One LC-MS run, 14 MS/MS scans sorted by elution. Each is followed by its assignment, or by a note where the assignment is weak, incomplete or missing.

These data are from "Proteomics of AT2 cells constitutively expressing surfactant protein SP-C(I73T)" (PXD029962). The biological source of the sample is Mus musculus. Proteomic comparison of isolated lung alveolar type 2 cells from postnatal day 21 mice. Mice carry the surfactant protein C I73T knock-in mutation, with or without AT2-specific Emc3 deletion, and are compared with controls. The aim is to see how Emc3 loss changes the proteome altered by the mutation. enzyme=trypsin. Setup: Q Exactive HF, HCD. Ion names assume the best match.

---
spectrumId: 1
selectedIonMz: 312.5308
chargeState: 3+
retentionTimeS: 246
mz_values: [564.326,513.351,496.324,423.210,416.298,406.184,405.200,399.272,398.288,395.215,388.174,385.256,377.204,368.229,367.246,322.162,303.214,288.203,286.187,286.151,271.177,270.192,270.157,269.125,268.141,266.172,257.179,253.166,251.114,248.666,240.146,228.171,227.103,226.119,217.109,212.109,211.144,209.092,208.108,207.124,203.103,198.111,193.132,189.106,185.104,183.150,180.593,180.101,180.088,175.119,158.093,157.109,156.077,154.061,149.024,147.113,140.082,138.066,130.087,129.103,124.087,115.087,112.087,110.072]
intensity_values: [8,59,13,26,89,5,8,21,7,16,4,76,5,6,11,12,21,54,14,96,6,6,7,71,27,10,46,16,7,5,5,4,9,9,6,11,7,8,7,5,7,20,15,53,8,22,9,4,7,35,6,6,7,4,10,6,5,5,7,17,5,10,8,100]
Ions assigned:
* 175.12 = y1
* 288.20 = y2
* 385.26 = y3
* 193.13 = y3 2+
* 513.35 = y4
* 257.18 = y4 2+
* 157.11 = y1-H2O
* 158.09 = y1-NH3
* 270.19 = y2-H2O
* 271.18 = y2-NH3
* 367.25 = y3-H2O
* 368.23 = y3-NH3
* 496.32 = y4-NH3
* 248.67 = y4-NH3 2+
* 405.20 = b3-NH3
* 203.10 = b3-NH3 2+
* 266.17 = a2
* 110.07 = H immonium
* 112.09 = R-NH3 immonium
Match: HRQKPLR isolated at M+1
Confidence in the match: 0.45
Other possibilities: KRPLHQR isolated at M+1, probability 0.05; another sequence or form, probability 0.50
More than one sequence is compatible with the scan.

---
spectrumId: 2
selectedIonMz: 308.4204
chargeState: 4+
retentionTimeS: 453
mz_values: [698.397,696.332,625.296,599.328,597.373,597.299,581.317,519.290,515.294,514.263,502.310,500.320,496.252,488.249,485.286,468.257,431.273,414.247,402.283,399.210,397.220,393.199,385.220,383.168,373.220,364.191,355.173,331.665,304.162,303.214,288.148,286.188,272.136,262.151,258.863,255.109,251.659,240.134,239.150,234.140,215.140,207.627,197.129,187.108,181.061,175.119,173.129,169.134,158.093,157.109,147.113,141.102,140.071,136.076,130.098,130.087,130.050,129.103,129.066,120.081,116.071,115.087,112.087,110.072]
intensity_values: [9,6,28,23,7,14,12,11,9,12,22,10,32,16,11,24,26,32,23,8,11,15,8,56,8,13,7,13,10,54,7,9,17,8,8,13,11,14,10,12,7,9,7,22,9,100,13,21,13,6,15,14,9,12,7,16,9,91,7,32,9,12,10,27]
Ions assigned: none made
Match: not identified

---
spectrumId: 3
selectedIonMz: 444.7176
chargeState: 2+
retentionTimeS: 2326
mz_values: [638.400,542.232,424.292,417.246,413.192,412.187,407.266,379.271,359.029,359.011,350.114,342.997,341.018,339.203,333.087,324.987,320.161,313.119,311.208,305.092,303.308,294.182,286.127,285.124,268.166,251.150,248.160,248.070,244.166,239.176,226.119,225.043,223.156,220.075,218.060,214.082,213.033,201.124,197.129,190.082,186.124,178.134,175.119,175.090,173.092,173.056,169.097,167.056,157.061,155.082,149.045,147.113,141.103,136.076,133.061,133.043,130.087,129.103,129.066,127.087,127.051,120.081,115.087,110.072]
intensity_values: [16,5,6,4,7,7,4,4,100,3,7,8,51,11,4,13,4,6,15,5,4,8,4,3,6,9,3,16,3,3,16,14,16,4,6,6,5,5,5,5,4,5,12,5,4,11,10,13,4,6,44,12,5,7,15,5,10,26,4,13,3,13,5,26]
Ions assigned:
* 133.06 = y1
* 190.08 = y2
* 350.11 = y3
* 268.17 = b3
* 339.20 = b4
* 173.06 = y2-NH3
* 333.09 = y3-NH3
* 311.21 = a4
* 133.04 = C(cam) immonium
Match: IGPALSC(+57.02)GN
Confidence in the match: 0.40
Other possibilities: LGPALSC(+57.02)GN, probability 0.40; another sequence or form, probability 0.20
These differ only by I and L, which have the same mass.

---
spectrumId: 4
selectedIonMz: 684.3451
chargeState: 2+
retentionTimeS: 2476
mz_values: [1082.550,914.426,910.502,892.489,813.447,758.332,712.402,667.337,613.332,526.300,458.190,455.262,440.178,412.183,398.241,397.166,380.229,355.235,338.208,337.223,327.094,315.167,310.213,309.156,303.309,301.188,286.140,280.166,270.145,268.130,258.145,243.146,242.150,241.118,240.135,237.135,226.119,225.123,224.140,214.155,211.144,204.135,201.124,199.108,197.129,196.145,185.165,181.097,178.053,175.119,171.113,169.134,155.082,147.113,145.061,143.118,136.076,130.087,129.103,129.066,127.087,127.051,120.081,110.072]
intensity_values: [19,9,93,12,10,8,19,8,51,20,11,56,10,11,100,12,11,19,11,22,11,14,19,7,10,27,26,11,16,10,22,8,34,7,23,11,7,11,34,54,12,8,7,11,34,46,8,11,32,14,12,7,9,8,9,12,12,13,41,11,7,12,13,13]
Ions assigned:
* 147.11 = y1
* 204.14 = y2
* 301.19 = y3
* 398.24 = y4
* 455.26 = y5
* 526.30 = y6
* 613.33 = y7
* 712.40 = y8
* 813.45 = y9
* 910.50 = y10
* 1082.55 = y12
* 286.14 = b3
* 458.19 = b5
* 129.10 = y1-H2O
* 130.09 = y1-NH3
* 380.23 = y4-H2O
* 892.49 = y10-H2O
* 268.13 = b3-H2O
* 440.18 = b5-H2O
* 145.06 = a2
* 258.15 = a3
* 127.09 = int. GP-CO
* 129.07 = int. AG
* 143.12 = int. GI-CO
* 155.08 = int. GP
* 171.11 = int. GI
* 181.10 = int. PT-H2O
* 199.11 = int. PT
* 201.12 = int. TV
* 226.12 = int. AGP
* 309.16 = int. GPPG
* 315.17 = int. VSAG
Match: N(+0.98)GIGDPTVSAGPPGK
Confidence in the match: 0.98
Other possibilities: none

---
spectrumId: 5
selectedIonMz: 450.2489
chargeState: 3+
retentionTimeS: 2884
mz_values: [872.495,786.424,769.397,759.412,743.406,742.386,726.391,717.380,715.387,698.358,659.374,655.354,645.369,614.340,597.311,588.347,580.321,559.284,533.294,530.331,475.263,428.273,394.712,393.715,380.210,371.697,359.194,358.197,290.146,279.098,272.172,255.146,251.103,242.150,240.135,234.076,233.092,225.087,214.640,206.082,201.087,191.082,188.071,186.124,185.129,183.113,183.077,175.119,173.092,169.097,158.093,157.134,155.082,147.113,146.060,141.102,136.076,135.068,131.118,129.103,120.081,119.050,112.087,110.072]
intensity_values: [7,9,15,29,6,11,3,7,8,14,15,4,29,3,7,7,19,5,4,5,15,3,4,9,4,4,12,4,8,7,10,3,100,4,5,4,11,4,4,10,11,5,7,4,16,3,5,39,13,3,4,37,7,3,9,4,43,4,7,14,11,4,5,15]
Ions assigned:
* 175.12 = y1
* 359.19 = b4
* 614.34 = b7
* 715.39 = b8
* 158.09 = y1-NH3
* 183.11 = b2-H2O
* 240.14 = b3-H2O
* 112.09 = R-NH3 immonium
Match: VTGTLAATSTAAQR isolated at M+1
Confidence in the match: 0.30
Other possibilities: another sequence or form, probability 0.70

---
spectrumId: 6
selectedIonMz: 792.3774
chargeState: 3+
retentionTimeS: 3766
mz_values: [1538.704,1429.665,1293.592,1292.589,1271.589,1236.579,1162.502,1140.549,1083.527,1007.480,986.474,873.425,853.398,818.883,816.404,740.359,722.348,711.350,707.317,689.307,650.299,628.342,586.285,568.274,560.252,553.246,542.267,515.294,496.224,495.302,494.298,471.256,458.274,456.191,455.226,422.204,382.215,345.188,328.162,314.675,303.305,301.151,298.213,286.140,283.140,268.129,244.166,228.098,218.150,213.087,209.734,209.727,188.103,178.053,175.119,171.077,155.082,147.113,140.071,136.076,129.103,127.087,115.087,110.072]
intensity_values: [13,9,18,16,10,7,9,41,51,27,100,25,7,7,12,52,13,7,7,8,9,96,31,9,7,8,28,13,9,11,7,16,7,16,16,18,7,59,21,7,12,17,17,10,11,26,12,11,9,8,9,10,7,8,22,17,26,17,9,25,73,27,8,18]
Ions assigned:
* 175.12 = y1
* 345.19 = y3
* 458.27 = y4
* 515.29 = y5
* 628.34 = y6
* 314.68 = y6 2+
* 816.40 = y8
* 873.43 = y9
* 986.47 = y10
* 1083.53 = y11
* 542.27 = y11 2+
* 1140.55 = y12
* 1271.59 = y13
* 1538.70 = y16
* 286.14 = b3
* 471.26 = b5
* 586.29 = b6
* 740.36 = b8
* 1007.48 = b11
* 1292.59 = b14
* 328.16 = y3-NH3
* 268.13 = b3-H2O
* 568.27 = b6-H2O
* 722.35 = b8-H2O
* 127.09 = int. PG-CO
* 155.08 = int. PG
* 171.08 = int. P(+15.99)G
* 213.09 = int. DP
* 228.10 = int. P(+15.99)GG
* 301.15 = int. KGD
* 422.20 = int. PGPP(+15.99)G
* 456.19 = int. P(+15.99)GPMG
* 496.22 = int. PP(+15.99)GPM
* 553.25 = int. PP(+15.99)GPMG
* 1293.59 = b14 M+1
Match: DGIKGDPGPP(+15.99)GPMGPP(+15.99)GGMP(+15.99)GLP(+15.99)GR
Confidence in the match: 0.65
Other possibilities: DGIKGDPGP(+15.99)PGPMGPP(+15.99)GGMP(+15.99)GLP(+15.99)GR, probability 0.10; another sequence or form, probability 0.25
The doubt is over which residue is modified.

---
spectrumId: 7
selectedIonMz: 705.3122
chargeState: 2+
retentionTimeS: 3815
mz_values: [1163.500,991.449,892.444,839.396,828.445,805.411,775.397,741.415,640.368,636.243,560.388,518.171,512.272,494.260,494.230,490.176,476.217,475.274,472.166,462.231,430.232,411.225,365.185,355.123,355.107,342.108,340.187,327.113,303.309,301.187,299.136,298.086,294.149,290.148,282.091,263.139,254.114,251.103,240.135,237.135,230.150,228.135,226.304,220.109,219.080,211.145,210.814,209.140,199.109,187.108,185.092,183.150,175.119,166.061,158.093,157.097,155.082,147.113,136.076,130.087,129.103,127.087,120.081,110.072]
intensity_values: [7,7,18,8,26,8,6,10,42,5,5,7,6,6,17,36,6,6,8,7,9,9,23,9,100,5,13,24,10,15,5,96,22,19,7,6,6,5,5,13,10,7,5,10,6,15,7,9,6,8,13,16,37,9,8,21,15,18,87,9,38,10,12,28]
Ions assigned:
* 147.11 = y1
* 294.15 = y2
* 365.19 = y3
* 494.23 = y4
* 805.41 = y7
* 892.44 = y8
* 298.09 = b3
* 355.11 = b4
* 518.17 = b5
* 129.10 = y1-H2O
* 130.09 = y1-NH3
* 230.15 = y2-CH4SO
* 301.19 = y3-CH4SO
* 430.23 = y4-CH4SO
* 476.22 = y4-H2O
* 640.37 = y6-CH4SO
* 741.42 = y7-CH4SO
* 828.45 = y8-CH4SO
* 327.11 = a4
* 490.18 = a5
* 340.19 = int. PLE
* 411.23 = int. PLEA
* 136.08 = Y immonium
Match: C(+39.99)GPGYSTPLEAM(+15.99)K
Confidence in the match: 0.70
Other possibilities: another sequence or form, probability 0.30

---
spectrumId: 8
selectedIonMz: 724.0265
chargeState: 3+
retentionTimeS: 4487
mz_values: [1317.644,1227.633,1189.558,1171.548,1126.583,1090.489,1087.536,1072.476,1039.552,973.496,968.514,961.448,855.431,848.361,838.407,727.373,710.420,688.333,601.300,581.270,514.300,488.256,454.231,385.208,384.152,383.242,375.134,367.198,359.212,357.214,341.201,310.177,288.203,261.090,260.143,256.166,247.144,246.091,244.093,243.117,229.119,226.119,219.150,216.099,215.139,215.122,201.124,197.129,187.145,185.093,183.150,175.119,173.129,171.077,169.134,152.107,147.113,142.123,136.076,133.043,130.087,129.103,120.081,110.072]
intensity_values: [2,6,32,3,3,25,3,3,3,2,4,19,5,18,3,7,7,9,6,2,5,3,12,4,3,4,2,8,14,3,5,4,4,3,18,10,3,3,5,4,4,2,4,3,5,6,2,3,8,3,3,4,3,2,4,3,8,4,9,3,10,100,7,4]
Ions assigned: none made
Match: unassigned

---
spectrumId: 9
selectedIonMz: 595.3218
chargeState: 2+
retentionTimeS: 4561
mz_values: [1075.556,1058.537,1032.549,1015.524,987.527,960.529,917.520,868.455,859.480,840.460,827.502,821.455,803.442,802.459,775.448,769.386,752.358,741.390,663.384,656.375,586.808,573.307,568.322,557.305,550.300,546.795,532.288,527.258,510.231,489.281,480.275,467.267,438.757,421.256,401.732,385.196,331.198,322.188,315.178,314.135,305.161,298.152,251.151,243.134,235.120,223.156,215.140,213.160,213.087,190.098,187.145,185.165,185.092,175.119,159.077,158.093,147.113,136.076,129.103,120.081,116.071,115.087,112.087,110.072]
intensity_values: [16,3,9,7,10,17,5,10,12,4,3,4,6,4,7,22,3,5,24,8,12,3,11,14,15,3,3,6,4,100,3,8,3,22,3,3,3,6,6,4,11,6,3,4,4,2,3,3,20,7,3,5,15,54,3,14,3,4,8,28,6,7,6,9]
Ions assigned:
* 175.12 = y1
* 322.19 = y2
* 421.26 = y3
* 550.30 = y4
* 663.38 = y5
* 438.76 = y7 2+
* 489.28 = y8 2+
* 546.80 = y9 2+
* 213.09 = b2
* 314.14 = b3
* 527.26 = b5
* 769.39 = b7
* 385.20 = b7 2+
* 868.46 = b8
* 1015.52 = b9
* 158.09 = y1-NH3
* 305.16 = y2-NH3
* 532.29 = y4-H2O
* 802.46 = y6-NH3
* 401.73 = y6-NH3 2+
* 859.48 = y7-NH3
* 960.53 = y8-NH3
* 480.28 = y8-H2O 2+
* 1075.56 = y9-NH3
* 510.23 = b5-NH3
* 752.36 = b7-NH3
* 185.09 = a2
* 741.39 = a7
* 840.46 = a8
* 987.53 = a9
* 586.81 = parent-NH3 2+
* 159.08 = int. TG
* 215.14 = int. IE-CO
* 243.13 = int. IE
* 315.18 = int. TGR
* 112.09 = R-NH3 immonium
* 120.08 = F immonium
Match: PDTGRIEVFR
Confidence in the match: 0.99
Other possibilities: none

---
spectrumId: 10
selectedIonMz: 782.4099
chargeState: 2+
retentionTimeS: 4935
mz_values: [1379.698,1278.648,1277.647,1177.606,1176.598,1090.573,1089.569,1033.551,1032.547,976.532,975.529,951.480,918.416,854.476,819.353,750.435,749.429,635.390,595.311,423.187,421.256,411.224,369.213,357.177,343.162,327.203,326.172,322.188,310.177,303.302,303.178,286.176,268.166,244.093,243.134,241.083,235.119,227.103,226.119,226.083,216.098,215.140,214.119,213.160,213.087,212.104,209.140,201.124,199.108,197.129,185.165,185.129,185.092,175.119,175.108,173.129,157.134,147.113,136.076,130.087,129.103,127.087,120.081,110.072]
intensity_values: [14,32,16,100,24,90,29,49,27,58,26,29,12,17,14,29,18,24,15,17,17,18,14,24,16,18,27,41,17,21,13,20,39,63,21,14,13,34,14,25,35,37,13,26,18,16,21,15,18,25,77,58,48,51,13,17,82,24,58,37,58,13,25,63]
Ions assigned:
* 175.12 = y1
* 322.19 = y2
* 421.26 = y3
* 635.39 = y5
* 749.43 = y6
* 975.53 = y8
* 1032.55 = y9
* 1089.57 = y10
* 1176.60 = y11
* 1277.65 = y12
* 185.13 = b2
* 286.18 = b3
* 268.17 = b3-H2O
* 369.21 = b4-H2O
* 157.13 = a2
* 212.10 = int. GGP
* 120.08 = F immonium
* 750.44 = y6 M+1
* 976.53 = y8 M+1
* 1033.55 = y9 M+1
* 1090.57 = y10 M+1
* 1177.61 = y11 M+1
* 1278.65 = y12 M+1
Match: ALTTSGGPENTLVFR isolated at M+1
Confidence in the match: 0.40
Other possibilities: another sequence or form, probability 0.60

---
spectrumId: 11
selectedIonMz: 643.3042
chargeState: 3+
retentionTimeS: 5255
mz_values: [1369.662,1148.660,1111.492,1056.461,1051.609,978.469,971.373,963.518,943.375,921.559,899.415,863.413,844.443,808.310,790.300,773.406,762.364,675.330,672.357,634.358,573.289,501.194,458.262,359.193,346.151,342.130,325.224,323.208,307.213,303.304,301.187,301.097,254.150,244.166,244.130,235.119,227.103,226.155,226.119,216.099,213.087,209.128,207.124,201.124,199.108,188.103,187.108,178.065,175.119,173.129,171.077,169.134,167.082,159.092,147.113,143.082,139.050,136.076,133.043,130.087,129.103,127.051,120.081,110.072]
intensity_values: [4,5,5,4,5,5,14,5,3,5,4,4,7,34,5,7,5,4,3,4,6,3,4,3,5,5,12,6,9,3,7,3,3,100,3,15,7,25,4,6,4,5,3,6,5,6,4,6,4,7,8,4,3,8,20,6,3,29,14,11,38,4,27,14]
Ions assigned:
* 147.11 = y1
* 244.17 = y2
* 359.19 = y3
* 458.26 = y4
* 573.29 = y5
* 672.36 = y6
* 773.41 = y7
* 844.44 = y8
* 216.10 = b2
* 808.31 = b8
* 971.37 = b9
* 129.10 = y1-H2O
* 130.09 = y1-NH3
* 226.16 = y2-H2O
* 790.30 = b8-H2O
* 188.10 = a2
* 943.38 = a9
* 173.13 = int. TV-CO
* 201.12 = int. TV
* 213.09 = int. PD
* 136.08 = Y immonium
Match: NTGTEAPDYLATVDVDPK plus a sodium ion in place of a proton (+21.982 Da), site not determined
Confidence in the match: 0.90
Other possibilities: none

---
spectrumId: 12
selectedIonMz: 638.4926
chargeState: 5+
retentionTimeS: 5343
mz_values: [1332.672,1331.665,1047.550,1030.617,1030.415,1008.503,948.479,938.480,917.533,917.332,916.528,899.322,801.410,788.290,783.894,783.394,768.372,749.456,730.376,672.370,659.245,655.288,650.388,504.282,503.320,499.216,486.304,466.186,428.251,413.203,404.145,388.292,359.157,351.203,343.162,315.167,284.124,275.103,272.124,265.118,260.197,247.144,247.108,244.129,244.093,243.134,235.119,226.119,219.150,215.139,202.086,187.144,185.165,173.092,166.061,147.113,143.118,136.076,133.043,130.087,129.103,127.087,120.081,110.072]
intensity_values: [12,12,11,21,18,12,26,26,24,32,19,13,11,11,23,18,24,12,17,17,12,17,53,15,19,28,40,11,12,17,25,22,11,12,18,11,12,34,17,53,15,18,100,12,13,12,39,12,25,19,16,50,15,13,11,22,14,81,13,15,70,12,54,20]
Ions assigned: none made
Match: unknown

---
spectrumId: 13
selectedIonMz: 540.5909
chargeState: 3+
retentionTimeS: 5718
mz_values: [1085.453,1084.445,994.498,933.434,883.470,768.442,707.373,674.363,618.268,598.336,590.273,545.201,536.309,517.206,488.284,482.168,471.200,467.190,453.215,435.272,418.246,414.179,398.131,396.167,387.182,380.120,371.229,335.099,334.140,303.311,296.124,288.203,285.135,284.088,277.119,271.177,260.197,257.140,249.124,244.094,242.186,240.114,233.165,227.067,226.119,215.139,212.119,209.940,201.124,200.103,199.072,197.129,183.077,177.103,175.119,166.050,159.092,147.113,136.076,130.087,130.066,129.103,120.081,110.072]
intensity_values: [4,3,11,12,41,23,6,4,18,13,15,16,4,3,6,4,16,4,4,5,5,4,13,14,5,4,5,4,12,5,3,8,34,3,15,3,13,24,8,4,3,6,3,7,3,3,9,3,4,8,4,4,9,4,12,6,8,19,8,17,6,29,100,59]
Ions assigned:
* 147.11 = y1
* 260.20 = y2
* 536.31 = y4
* 707.37 = y6
* 285.14 = b2
* 414.18 = b3
* 471.20 = b4
* 618.27 = b5
* 1084.45 = b10
* 129.10 = y1-H2O
* 130.09 = y1-NH3
* 242.19 = y2-H2O
* 371.23 = y3-H2O
* 396.17 = b3-H2O
* 257.14 = a2
* 590.27 = a5
* 199.07 = int. T(-18.01)D
* 249.12 = int. FE-CO
* 277.12 = int. FE
* 296.12 = int. PT(-18.01)D
* 334.14 = int. FEG
* 467.19 = int. PT(-18.01)DGN
* 110.07 = H immonium
* 120.08 = F immonium
Match: HFEGFPT(-18.01)DGNFELK
Confidence in the match: 0.50
Other possibilities: HFEGFPTD(-18.01)GNFELK, probability 0.40
The doubt is over which residue is modified.

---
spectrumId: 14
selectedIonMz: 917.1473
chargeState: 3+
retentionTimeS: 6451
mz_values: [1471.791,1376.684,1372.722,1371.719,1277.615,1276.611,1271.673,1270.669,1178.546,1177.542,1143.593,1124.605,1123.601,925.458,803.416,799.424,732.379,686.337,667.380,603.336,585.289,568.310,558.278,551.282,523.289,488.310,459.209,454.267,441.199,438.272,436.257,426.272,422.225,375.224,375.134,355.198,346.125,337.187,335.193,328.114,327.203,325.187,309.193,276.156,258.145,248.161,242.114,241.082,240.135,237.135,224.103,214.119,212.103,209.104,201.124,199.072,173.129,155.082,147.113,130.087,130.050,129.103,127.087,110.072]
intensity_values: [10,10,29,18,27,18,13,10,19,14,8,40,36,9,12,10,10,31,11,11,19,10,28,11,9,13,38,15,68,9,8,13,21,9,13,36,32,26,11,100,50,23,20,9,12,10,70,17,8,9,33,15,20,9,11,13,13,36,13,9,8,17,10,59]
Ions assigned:
* 147.11 = y1
* 248.16 = y2
* 335.19 = y3
* 422.23 = y4
* 585.29 = y5
* 686.34 = y6
* 799.42 = y7
* 1123.60 = y10
* 1270.67 = y11
* 1371.72 = y12
* 155.08 = b2
* 242.11 = b3
* 355.20 = b4
* 454.27 = b5
* 568.31 = b6
* 667.38 = b7
* 129.10 = y1-H2O
* 130.09 = y1-NH3
* 224.10 = b3-H2O
* 337.19 = b4-H2O
* 436.26 = b5-H2O
* 551.28 = b6-NH3
* 127.09 = a2
* 214.12 = a3
* 327.20 = a4
* 426.27 = a5
* 240.14 = int. GSI-H2O
* 258.15 = int. GSI
* 325.19 = int. PNL
* 438.27 = int. PNLI
* 110.07 = H immonium
* 1124.61 = y10 M+1
* 1271.67 = y11 M+1
* 1372.72 = y12 M+1
Match: PGSIVNVSSMVAHVTFPNLITYSSTK
Confidence in the match: 0.99
Other possibilities: none